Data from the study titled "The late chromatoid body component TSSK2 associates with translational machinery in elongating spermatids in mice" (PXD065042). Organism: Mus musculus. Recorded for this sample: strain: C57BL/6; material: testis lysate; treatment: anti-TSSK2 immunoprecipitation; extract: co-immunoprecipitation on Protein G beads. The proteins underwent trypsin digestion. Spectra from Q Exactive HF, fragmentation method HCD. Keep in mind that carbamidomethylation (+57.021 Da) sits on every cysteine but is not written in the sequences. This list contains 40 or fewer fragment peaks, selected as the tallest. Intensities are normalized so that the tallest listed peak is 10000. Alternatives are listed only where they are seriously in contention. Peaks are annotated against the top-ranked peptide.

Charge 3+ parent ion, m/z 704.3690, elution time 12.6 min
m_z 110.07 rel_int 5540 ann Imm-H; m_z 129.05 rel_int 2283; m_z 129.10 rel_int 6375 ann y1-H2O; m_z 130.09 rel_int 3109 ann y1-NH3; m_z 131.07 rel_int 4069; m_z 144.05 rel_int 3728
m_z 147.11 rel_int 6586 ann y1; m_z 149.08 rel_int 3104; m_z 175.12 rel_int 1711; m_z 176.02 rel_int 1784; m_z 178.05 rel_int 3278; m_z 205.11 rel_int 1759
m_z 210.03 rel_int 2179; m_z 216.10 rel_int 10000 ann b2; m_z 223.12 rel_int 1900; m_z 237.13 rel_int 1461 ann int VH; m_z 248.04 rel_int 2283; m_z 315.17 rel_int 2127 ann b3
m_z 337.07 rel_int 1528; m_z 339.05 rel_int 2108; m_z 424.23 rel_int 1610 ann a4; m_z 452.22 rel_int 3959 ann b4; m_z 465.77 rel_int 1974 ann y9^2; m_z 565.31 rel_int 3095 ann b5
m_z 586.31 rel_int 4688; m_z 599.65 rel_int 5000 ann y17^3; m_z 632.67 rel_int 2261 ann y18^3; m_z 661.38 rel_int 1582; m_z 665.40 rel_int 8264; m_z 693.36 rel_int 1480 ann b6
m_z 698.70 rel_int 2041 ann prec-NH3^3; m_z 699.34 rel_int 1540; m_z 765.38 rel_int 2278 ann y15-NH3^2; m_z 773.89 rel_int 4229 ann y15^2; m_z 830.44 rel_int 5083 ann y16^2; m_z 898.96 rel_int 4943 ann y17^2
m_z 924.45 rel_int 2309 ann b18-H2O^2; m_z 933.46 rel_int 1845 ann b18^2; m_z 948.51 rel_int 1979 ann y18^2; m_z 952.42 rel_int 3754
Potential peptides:
1. SQVHLQQSGSELRSPGSSVK (confidence 0.90)
Mods: none
Matched intensity: 61%
Backbone bonds with an ion: 8 of 19
Protein match: Immunoglobulin heavy variable V15-2 (Ighv15-2, A0A0A6YX72)
Observed mass: 2110.085 Da
Order not fixed by the main ion series: S1-Q2, Q7-E11, L12-S18